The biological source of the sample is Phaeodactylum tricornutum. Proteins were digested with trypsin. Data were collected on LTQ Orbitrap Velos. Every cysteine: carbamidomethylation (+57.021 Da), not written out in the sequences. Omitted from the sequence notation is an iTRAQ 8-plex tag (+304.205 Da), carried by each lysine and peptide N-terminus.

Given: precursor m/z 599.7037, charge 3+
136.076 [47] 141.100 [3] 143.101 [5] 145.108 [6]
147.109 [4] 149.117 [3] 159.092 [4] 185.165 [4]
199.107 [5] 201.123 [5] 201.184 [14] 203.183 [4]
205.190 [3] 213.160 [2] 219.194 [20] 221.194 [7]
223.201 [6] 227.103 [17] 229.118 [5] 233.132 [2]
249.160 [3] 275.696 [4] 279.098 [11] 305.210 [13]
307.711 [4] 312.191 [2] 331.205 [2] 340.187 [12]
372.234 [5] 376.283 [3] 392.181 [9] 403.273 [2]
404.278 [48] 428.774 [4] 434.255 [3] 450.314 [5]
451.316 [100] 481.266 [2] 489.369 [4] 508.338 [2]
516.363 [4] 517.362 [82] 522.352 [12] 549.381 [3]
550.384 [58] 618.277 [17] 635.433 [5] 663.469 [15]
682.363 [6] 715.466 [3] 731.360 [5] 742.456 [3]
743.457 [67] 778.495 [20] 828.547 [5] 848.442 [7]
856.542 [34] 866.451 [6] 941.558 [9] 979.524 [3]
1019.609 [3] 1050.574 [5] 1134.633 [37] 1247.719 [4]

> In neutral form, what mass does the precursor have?
Neutral mass = 3 × (m/z − 1.00728) = 1796.089 Da.

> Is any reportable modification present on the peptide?
None to report.

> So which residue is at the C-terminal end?
K (lysine).

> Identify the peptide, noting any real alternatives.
{"VLPELYDLVK": "near certain, 99%"}

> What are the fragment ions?
y1 451.316 | y2 550.384 | y2^2 275.696 | y3 663.469 | y4 778.495 | y5 941.558 | b1 404.278 | b2 517.362 | b4 743.457 | b5 856.542 | b6 1019.609 | b7 1134.633 | b8 1247.719 | a1 376.283 | a2 489.369 | a4 715.466 | a5 828.547 | int LV-CO 185.165 | int PE-CO 199.107 | int DL-CO 201.123 | int LV 213.160 | int PE 227.103 | int DL 229.118 | int YD 279.098 | int LPE 340.187 | int LYD 392.181 | int PELYD 618.277 | int PELYDL 731.360 | Y immonium 136.076 | cleaved tag 305.210